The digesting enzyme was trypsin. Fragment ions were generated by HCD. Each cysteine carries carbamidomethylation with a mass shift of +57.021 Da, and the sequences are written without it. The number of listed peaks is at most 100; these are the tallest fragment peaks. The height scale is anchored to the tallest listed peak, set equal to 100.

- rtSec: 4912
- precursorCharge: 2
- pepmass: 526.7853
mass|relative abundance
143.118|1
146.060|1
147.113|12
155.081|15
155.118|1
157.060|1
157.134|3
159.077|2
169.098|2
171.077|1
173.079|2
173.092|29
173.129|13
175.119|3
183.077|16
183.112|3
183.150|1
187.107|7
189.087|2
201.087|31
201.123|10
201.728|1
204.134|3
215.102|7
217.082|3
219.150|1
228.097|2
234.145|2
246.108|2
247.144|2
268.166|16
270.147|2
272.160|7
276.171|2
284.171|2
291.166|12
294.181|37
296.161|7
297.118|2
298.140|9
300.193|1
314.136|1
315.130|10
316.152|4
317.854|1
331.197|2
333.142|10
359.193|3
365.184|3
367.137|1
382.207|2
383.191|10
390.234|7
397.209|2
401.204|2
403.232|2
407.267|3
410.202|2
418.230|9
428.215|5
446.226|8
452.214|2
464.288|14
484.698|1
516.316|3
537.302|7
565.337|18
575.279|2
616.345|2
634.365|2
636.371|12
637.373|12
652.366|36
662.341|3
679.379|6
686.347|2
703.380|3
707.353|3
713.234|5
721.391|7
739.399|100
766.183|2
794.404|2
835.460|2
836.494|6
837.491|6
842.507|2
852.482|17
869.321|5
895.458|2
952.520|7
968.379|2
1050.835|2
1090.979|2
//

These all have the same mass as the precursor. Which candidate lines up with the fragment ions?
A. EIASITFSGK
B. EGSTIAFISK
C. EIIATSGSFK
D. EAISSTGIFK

D
Tally of matched b and y ions: 7 for A, 4 for B, 2 for C and 10 for D.

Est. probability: 99%
Fragment assignments:
- y1, 147.113
- int TG, 159.077
- int ST-H2O, 171.077
- a2, 173.092
- int IS-CO, 173.129
- b2-H2O, 183.077
- int IS-H2O, 183.112
- int ST, 189.087
- b2, 201.087
- int IS, 201.123
- int STG-H2O, 228.097
- int STG, 246.108
- int AIS, 272.160
- y2-H2O, 276.171
- y2, 294.181
- b3-H2O, 296.161
- int SSTG, 333.142
- int AISS, 359.193
- b4-H2O, 383.191
- y3-NH3, 390.234
- b4, 401.204
- y3, 407.267
- y8-NH3++, 418.230
- y4, 464.288
- y5, 565.337
- y6, 652.366
- y7-H2O, 721.391
- y7, 739.399
- y8-NH3, 835.460
- y8, 852.482
Likely also present: VDTVVFVSGK, charge 2, m/z 525.80; its peaks: y2 204.134, b2 215.102, y3 291.166, b3 316.152, y5 537.302, y6 636.371